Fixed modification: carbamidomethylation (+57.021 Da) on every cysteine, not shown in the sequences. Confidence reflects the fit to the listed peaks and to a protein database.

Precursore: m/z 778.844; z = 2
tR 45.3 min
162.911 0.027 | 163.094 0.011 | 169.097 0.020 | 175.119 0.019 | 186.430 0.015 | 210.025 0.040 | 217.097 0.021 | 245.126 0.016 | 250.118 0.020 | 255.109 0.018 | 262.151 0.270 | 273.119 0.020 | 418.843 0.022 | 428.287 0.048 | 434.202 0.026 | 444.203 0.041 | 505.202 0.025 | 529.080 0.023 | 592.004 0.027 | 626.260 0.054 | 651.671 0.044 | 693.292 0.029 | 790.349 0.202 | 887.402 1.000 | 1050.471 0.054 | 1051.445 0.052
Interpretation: FSTGNYPPCVGDSR 0.99
Modified residues: only the fixed ones
Share of listed intensity explained: 82%
Bond coverage: 7 of 13
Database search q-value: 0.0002
Order not shown by the fragments: F1-N5, C9-V10, G11-D12
Peak labels: y8 (887.402), y2 (262.151), y7 (790.349), y9 (1050.471), internal-PPCVGD (626.260), y8 2+ (444.203), y6 (693.292), y4 (434.202), b2-H2O (217.097), internal-TGN (273.119), y1 (175.119), internal-TGN-H2O (255.109), y2-NH3 (245.126)

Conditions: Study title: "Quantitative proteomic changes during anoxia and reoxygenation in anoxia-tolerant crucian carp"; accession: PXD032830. Recorded for this sample: organism: Carassius carassius. Protein digestion was performed with trypsin. Instrument = Q Exactive.